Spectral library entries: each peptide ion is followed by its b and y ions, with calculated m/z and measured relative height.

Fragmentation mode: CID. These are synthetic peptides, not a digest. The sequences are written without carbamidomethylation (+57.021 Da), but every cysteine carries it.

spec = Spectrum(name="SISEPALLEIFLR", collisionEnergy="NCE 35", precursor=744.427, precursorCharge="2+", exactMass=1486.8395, ms2=[
    (288.155,60,"b3"),
    (417.198,90,"b4"),
    (435.271,150,"y3"),
    (536.332,310,"y9^2"),
    (548.355,100,"y4"),
    (585.288,20,"b6"),
    (600.853,40,"y10^2"),
    (644.369,160,"y11^2"),
    (677.398,220,"y5"),
    (698.372,100,"b7"),
    (790.482,220,"y6"),
    (811.456,60,"b8"),
    (903.566,60,"y7"),
    (940.499,40,"b9"),
    (974.603,30,"y8"),
    (1053.583,60,"b10"),
    (1071.656,1000,"y9"),
    (1200.699,70,"y10"),
    (1287.731,250,"y11"),
    (1313.735,10,"b12")
])

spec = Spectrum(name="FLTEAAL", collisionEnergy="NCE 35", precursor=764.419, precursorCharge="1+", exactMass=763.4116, ms2=[
    (261.160,40,"b2"),
    (362.207,40,"b3"),
    (403.219,40,"y4"),
    (491.250,70,"b4"),
    (504.266,160,"y5"),
    (562.287,360,"b5"),
    (617.350,40,"y6"),
    (633.324,1000,"b6")
])

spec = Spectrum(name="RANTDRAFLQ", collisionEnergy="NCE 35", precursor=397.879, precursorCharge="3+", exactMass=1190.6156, ms2=[
    (147.076,110,"y1"),
    (260.160,60,"y2"),
    (357.686,40,"b6^2"),
    (466.738,530,"b8^2"),
    (523.281,1000,"b9^2")
])

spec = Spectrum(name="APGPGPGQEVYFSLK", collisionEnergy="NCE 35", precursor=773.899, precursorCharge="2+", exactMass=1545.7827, ms2=[
    (347.229,50,"y3"),
    (380.193,50,"b5"),
    (477.246,10,"b6"),
    (494.297,100,"y4"),
    (584.306,150,"y10^2"),
    (612.817,80,"y11^2"),
    (657.361,130,"y5"),
    (661.343,620,"y12^2"),
    (689.854,1000,"y13^2"),
    (738.380,420,"y14^2"),
    (756.429,360,"y6"),
    (791.368,40,"b9"),
    (885.472,100,"y7"),
    (890.437,140,"b10"),
    (1013.530,40,"y8"),
    (1053.500,120,"b11"),
    (1070.552,40,"y9"),
    (1167.604,190,"y10"),
    (1200.568,50,"b12"),
    (1224.626,90,"y11"),
    (1287.600,50,"b13"),
    (1321.679,50,"y12"),
    (1378.700,140,"y13"),
    (1400.684,70,"b14")
])

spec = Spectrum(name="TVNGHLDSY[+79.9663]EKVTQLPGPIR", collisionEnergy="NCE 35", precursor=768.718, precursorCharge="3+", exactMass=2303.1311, ms2=[
    (255.127,20,"b5^2"),
    (288.203,10,"y2"),
    (311.669,20,"b6^2"),
    (315.166,30,"b3"),
    (369.182,20,"b7^2"),
    (372.188,30,"b4"),
    (385.256,30,"y3"),
    (390.740,30,"y7^2"),
    (412.698,60,"b8^2"),
    (441.264,10,"y8^2"),
    (442.277,60,"y4"),
    (490.798,40,"y9^2"),
    (509.247,140,"b5"),
    (534.213,20,"b9^2"),
    (539.330,1000,"y5"),
    (554.846,80,"y10^2"),
    (598.735,80,"b10^2"),
    (619.367,120,"y11^2"),
    (622.331,190,"b6"),
    (652.414,330,"y6"),
    (662.782,210,"b11^2"),
    (712.316,290,"b12^2"),
    (740.882,420,"y12^2"),
    (762.840,10,"b13^2"),
    (780.473,120,"y7"),
    (784.398,130,"y13^2"),
    (824.390,80,"b8"),
    (826.869,160,"b14^2"),
    (841.911,110,"y14^2"),
    (881.520,440,"y8"),
    (883.411,350,"b15^2"),
    (898.453,180,"y15^2"),
    (931.938,60,"b16^2"),
    (960.449,40,"b17^2"),
    (966.983,90,"y16^2"),
    (980.589,210,"y9"),
    (995.493,170,"y17^2"),
    (1008.975,50,"b18^2"),
    (1052.515,180,"y18^2"),
    (1065.517,70,"b19^2"),
    (1067.419,100,"b9"),
    (1108.684,50,"y10"),
    (1196.462,140,"b10"),
    (1237.726,20,"y11"),
    (1324.557,40,"b11"),
    (1567.788,10,"y13")
])